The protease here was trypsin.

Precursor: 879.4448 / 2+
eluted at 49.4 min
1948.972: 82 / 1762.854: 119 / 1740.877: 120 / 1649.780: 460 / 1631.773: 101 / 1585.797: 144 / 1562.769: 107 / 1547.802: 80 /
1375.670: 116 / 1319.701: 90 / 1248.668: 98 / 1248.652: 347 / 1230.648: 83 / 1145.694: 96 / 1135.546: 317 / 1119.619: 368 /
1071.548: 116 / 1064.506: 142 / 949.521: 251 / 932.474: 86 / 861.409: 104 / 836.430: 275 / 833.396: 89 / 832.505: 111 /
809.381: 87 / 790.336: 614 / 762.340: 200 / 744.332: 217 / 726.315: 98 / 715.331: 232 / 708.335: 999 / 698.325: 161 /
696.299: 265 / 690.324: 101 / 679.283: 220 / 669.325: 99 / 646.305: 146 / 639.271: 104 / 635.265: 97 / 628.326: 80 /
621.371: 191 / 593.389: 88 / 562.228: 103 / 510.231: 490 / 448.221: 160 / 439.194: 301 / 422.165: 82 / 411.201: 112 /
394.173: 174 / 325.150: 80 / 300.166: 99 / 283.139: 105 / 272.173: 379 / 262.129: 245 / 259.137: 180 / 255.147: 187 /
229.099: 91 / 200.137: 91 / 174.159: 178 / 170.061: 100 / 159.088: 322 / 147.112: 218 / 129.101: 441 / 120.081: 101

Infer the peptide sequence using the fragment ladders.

Converting the precursor at m/z 879.4448 (2+) to neutral mass gives 1756.875 Da.

Stepping through the y ions from the C-terminus, beginning from water plus a proton (19.018):
y1 147.112: +128.094 = K
y3 448.221: +301.109 = tentatively D + W, order unknown
y5 708.335: +260.114 = tentatively L/I + M(+15.99), or P + Y, order unknown
y6 836.430: +128.095 = K
y7 949.521: +113.091 = L/I
y9 1119.619: +170.098 = tentatively A + V, or G + L/I, order unknown
y10 1248.668: +129.049 = E
y11 1319.701: +71.033 = A
y13 1547.802: +228.101 = tentatively D + L/I, or E + V, or M + P, or N + N, order unknown
Gap from the last y ion to MH+: 210.08 = a stretch of undetermined residues

b ladder, starting at 1.007 for a proton, read from the N-terminus:
b? 325.150: +324.143 = a stretch of undetermined residues
b? 439.194: +114.044 = N
b? 510.231: +71.037 = A
b? 639.271: +129.040 = E
b? 696.299: +57.028 = G
b? 809.381: +113.082 = L/I

Given the precursor mass, the b ion at 325.150 and the y ion at 1547.802 break bonds that are 114.06 apart: N

So far the sequence reads [210.08]NNAEGLLK[260.114][301.109]K, with masses in place of the unread parts. L stands for leucine or isoleucine, which have the same mass.

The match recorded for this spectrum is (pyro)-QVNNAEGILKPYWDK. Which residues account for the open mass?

- (pyro)-QV: calculated 210.100, observed 210.08
- PY: calculated 260.116, observed 260.114
- WD: calculated 301.106, observed 301.109
The whole peptide comes to 1756.878 Da, against 1756.875 measured.

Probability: 0.99
Ion assignments: 708.34 [y(5)], 510.23 [b(5)], 129.10 [y(1)-H2O], 1119.62 [y(9)], 439.19 [b(4)], 836.43 [y(6)], 696.30 [b(7)], 949.52 [y(7)], 147.11 [y(1)], 448.22 [y(3)], 411.20 [a(4)], 639.27 [b(6)], 562.23 [PYWD internal], 690.32 [y(5)-H2O], 1248.67 [y(10)], 1319.70 [y(11)], 809.38 [b(8)], 932.47 [y(7)-NH3], 1230.65 [y(10)-H2O], 422.17 [b(4)-NH3], 325.15 [b(3)], 1547.80 [y(13)]